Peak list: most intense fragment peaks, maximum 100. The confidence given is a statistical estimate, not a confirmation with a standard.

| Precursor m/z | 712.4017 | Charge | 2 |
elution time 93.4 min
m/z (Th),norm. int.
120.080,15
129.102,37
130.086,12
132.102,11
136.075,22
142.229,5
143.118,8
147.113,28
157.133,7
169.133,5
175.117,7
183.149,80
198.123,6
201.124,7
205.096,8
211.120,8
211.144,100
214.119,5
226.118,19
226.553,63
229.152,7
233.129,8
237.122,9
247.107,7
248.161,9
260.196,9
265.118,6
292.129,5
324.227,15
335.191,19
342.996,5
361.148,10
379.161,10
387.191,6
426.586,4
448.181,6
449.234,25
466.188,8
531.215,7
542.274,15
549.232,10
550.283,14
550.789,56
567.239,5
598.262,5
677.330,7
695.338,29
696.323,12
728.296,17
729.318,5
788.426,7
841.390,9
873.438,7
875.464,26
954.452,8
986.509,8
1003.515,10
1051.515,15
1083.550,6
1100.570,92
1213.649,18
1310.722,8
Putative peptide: LPLPQSWNDLLK
Confidence: firm, 99%
Monoisotopic mass: 1422.7871 Da | Explained intensity: 57% | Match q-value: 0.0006 | Protein match: ABC transporter substrate-binding protein (CBS1_08840, A0AAE5XCU7) | Protein's organism: Fervidobacterium changbaicum | Residues whose order the peaks leave open: W7-D9
Fragment matches:
129.10,y(1)-18
130.09,y(1)-17
147.11,y(1)
183.15,a(2)
198.12,int. PQ-28
211.14,b(2)
226.12,int. PQ
260.20,y(2)
324.23,b(3)
542.27,y(9)-17^2
550.79,y(9)^2
728.30,int. PQSWND
788.43,y(6)
875.46,y(7)
1003.52,y(8)
1051.52,b(9)
1083.55,y(9)-17
1100.57,y(9)
1213.65,y(10)
1310.72,y(11)

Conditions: The sample was sourced from Fervidobacterium changbaicum. Sample details: strain: CBS-1; genome: CP026721. The digestion used trypsin. What were the spectra measured on? Orbitrap Exploris 480.